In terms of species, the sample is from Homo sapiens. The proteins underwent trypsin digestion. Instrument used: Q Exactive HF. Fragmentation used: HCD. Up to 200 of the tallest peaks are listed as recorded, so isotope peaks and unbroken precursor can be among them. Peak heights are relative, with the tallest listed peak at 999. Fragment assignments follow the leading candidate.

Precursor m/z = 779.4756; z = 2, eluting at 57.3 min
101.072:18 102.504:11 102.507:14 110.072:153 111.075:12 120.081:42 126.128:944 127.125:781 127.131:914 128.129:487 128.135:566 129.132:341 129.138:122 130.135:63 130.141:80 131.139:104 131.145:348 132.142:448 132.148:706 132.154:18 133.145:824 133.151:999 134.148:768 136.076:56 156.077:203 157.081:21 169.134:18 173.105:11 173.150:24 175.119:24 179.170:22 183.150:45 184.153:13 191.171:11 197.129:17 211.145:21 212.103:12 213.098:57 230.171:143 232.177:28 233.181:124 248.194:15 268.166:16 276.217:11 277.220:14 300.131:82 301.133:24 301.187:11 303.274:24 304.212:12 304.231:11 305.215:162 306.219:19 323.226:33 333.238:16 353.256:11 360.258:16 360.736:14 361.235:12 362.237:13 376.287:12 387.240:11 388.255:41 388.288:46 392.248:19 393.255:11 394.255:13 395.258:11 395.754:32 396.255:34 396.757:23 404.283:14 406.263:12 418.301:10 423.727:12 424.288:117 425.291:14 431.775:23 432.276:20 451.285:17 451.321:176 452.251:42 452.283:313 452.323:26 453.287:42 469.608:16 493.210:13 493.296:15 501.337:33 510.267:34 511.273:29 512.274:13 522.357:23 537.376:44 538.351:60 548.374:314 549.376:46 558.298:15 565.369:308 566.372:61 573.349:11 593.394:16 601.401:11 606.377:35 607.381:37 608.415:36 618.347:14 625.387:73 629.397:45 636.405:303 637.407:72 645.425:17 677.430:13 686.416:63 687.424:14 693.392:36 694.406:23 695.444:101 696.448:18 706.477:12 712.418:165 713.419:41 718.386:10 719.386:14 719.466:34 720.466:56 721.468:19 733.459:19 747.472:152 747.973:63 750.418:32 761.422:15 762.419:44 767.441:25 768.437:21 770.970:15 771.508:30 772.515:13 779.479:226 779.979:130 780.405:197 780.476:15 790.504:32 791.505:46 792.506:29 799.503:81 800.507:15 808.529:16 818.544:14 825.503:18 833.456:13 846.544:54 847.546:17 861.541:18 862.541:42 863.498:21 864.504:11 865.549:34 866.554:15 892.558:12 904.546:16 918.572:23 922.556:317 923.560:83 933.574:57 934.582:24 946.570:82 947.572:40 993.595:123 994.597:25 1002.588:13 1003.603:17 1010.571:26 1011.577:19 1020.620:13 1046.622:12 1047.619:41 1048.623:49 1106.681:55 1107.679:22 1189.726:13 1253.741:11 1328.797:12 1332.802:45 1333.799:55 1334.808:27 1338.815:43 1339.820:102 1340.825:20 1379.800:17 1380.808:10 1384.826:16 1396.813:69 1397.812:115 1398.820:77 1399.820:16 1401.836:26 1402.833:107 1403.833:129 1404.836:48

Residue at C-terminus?
K = lysine.

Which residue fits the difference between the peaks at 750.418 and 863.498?
Gap 113.080: leucine or isoleucine (L/I), residue mass 113.084.

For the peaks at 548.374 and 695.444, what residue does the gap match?
The residue mass of phenylalanine (F) is 147.068, which matches the gap of 147.070.

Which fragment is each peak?
451.321 y1 | 548.374 y2 | 695.444 y3 | 808.529 y4 | 865.549 y5 | 993.595 y6 | 1106.681 y7 | 452.251 b1 | 693.392 b3 | 750.418 b4 | 863.498 b5 | 1010.571 b6 | 677.430 y3-H2O | 791.505 y4-NH3 | 396.255 y4-NH3++ | 501.337 b2-CH4SO | 629.397 b3-CH4SO | 686.416 b4-CH4SO | 799.503 b5-CH4SO | 946.570 b6-CH4SO | 747.472 parent-CH4SO++ | 101.072 Imm-Q | 120.081 Imm-F | 305.215 intact tag | 126.128 tag reporter | 127.125 tag reporter | 127.131 tag reporter | 128.129 tag reporter | 128.135 tag reporter | 129.132 tag reporter | 129.138 tag reporter | 130.135 tag reporter | 130.141 tag reporter | 131.139 tag reporter | 131.145 tag reporter | 132.142 tag reporter | 132.148 tag reporter | 132.154 tag reporter | 133.145 tag reporter | 133.151 tag reporter | 134.148 tag reporter | 306.219 intact tag isotope | 396.757 y4-NH3++ isotope | 452.323 y1 isotope | 549.376 y2 isotope | 687.424 b4-CH4SO isotope | 696.448 y3 isotope | 747.973 parent-CH4SO++ isotope | 792.506 y4-NH3 isotope | 800.507 b5-CH4SO isotope | 864.504 b5 isotope | 866.554 y5 isotope | 947.572 b6-CH4SO isotope | 994.597 y6 isotope | 1011.577 b6 isotope | 1107.679 y7 isotope

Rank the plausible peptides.
* [+304.2071]-M[+15.9949]LQGIFPK[+304.2071]: high, 90%